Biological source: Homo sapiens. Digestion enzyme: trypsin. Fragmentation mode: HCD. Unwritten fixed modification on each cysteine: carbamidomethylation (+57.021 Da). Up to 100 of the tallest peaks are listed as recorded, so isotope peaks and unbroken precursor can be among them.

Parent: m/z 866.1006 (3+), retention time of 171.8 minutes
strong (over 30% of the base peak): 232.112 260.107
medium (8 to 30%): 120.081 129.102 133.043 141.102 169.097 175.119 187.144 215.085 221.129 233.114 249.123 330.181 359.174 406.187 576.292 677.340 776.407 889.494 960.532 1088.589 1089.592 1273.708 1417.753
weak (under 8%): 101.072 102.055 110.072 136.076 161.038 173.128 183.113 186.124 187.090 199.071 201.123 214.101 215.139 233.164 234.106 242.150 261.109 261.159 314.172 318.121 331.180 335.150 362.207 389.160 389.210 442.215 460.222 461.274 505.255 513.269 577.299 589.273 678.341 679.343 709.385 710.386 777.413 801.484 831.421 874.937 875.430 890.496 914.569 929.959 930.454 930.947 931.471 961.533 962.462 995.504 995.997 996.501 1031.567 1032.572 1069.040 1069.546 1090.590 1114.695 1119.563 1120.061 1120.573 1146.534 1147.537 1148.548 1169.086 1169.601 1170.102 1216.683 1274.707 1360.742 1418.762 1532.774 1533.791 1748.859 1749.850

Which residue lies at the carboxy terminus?
Arginine [R].

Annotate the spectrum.
175.119 (y1 +R) | 335.150 (y2 +C) | 406.187 (y3 +A) | 505.255 (y4 +V) | 576.292 (y5 +A) | 677.340 (y6 +T) | 776.407 (y7 +V) | 889.494 (y8 +L) | 960.532 (y9 +A) | 1031.567 (y10 +A) | 1088.589 (y11 +G) | 1216.683 (y12 +K) | 1273.708 (y13 +G) | 1360.742 (y14 +S) | 1417.753 (y15 +G) | 709.385 (y15++) | 1532.774 (y16 +D) | 831.421 (y17++ +E) | 1748.859 (y18 +S) | 874.937 (y18++) | 995.504 (y20++ +LQ) | 1069.040 (y21++ +F) | 1119.563 (y22++ +T) | 260.107 (b2 +CV) | 359.174 (b3 +V) | 460.222 (b4 +T) | 318.121 (y2-NH3) | 389.160 (y3-NH3) | 929.959 (y19-H2O++) | 930.454 (y19-NH3++) | 442.215 (b4-H2O) | 133.043 (a1) | 232.112 (a2) | 331.180 (a3) | 173.128 (internal VT-CO) | 183.113 (internal VT-H2O) | 186.124 (internal GK) | 201.123 (internal VT) | 221.129 (internal TF-CO) | 233.164 (internal FL-CO) | 242.150 (internal LQ) | 249.123 (internal TF) | 261.159 (internal FL) | 362.207 (internal TFL) | 461.274 (internal VTFL) | 101.072 (immonium Q) | 102.055 (immonium E) | 120.081 (immonium F) | 233.114 (a2 13C) | 261.109 (b2 13C) | 577.299 (y5 13C) | 678.341 (y6 13C) | 679.343 (y6 13C2) | 777.413 (y7 13C) | 890.496 (y8 13C) | 961.533 (y9 13C) | 995.997 (y20++ 13C) | 996.501 (y20++ 13C2) | 1032.572 (y10 13C) | 1069.546 (y21++ 13C) | 1089.592 (y11 13C) | 1090.590 (y11 13C2) | 1120.061 (y22++ 13C) | 1274.707 (y13 13C) | 1418.762 (y15 13C) | 1749.850 (y18 13C)

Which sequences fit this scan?
CVVTFLQSEDGSGKGAALVTAVACR, firm, 99%

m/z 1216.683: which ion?
m/z 1216.683: y12, the last 12 residues (KGAALVTAVACR), charge 1+.

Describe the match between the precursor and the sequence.
The calculated m/z equals 866.1001; accordingly, the error equals +0.6 ppm.

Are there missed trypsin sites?
1, C-terminal to K14.